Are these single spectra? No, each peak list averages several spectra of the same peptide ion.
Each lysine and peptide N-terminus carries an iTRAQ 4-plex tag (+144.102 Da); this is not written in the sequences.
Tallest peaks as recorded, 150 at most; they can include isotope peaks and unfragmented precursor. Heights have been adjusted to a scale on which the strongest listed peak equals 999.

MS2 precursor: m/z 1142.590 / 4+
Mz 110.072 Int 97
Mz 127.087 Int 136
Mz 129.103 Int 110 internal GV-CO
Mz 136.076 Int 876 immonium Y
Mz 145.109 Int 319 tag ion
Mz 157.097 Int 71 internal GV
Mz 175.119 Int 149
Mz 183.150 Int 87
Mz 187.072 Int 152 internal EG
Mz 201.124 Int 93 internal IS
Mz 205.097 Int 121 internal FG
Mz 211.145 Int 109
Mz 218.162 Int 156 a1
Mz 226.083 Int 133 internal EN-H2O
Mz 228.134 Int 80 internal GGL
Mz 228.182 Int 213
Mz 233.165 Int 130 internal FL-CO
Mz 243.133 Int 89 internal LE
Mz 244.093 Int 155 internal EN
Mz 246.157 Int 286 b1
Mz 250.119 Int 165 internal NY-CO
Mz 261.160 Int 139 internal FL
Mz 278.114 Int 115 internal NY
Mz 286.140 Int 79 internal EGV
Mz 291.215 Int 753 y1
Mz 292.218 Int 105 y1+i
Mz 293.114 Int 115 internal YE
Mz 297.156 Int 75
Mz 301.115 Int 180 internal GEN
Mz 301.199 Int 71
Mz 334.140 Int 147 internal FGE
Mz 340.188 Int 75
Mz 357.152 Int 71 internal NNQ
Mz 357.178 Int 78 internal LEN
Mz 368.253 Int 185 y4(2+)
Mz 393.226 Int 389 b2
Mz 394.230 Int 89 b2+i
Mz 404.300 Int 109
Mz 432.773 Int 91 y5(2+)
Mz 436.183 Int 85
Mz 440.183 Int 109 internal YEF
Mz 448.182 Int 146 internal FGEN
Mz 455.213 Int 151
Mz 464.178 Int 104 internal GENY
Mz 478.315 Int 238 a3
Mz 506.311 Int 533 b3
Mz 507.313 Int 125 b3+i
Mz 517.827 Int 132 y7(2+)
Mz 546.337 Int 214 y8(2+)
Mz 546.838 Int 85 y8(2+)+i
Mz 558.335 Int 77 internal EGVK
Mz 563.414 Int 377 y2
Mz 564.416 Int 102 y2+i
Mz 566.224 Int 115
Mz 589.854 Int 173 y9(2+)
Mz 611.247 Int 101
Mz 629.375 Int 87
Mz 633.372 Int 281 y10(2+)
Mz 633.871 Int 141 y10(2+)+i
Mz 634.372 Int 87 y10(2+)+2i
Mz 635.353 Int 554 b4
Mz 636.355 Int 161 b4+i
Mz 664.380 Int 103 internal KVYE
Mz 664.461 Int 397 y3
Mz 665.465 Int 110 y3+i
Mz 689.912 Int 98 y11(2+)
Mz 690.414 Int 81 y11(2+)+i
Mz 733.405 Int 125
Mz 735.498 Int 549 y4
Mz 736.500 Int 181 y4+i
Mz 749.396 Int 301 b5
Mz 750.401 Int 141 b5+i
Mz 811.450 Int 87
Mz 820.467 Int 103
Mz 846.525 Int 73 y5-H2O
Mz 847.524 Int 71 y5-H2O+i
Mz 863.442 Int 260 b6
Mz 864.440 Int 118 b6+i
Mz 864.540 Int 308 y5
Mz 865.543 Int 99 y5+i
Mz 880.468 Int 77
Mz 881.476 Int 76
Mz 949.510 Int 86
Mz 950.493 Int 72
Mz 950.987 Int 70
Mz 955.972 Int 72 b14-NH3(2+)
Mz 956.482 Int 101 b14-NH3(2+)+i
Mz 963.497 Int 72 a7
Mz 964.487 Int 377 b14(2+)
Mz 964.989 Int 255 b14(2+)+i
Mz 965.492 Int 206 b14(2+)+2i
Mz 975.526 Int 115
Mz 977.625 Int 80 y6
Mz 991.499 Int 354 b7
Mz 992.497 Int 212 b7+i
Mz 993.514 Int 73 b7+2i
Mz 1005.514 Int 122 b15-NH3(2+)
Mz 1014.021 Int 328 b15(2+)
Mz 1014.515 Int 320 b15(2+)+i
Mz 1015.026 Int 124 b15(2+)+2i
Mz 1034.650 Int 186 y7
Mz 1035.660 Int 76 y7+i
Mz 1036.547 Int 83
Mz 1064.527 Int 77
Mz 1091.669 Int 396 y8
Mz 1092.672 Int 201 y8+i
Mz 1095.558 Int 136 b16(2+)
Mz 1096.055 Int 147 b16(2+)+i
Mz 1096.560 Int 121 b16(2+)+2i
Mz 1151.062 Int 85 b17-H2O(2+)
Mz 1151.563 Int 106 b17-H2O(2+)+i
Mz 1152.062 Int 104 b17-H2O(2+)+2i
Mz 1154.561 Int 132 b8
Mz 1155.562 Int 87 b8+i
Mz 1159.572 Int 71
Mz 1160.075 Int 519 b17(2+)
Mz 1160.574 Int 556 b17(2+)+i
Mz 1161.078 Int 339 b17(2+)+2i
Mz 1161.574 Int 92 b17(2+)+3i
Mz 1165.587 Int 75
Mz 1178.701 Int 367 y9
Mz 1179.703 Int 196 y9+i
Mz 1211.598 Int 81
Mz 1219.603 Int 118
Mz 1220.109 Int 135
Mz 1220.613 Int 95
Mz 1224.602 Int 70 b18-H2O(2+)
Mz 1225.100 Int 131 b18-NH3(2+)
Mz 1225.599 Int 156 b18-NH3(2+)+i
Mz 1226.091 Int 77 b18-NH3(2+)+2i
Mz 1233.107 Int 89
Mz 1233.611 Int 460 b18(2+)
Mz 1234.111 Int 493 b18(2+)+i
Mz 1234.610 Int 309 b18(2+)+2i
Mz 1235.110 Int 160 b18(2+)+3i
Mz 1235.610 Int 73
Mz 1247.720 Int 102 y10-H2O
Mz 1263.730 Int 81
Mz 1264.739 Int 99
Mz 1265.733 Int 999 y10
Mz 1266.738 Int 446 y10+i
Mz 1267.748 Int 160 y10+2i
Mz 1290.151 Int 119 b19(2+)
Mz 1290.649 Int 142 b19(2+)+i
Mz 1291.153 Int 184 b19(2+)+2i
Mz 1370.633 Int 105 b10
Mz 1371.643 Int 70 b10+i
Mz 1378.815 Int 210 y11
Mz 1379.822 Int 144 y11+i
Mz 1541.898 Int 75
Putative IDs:
1. TFLENNQYTDEGVKVYEFIFGENYISSGGLEATKK, probability 0.99
Modified residues: only the fixed ones
Intensity explained: 86%
Cleavages seen: 26 of 34

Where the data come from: Taxon: Plasmodium falciparum. Fragmentation = HCD.